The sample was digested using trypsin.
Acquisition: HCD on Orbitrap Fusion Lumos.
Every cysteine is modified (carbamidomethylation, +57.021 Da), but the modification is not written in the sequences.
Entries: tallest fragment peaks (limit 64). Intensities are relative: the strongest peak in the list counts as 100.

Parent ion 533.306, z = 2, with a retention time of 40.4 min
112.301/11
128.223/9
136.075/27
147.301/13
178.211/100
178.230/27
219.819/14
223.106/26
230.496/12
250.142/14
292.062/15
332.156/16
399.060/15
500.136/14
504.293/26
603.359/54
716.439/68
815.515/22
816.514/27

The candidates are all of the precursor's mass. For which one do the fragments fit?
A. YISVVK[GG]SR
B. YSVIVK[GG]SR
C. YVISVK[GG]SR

Selected: B, YSVIVK[GG]SR.

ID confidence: 99%
Fragment matches:
504.293	y3
603.359	y4
716.439	y5
815.515	y6
332.156	b3-H2O
223.106	a2
136.075	Y immonium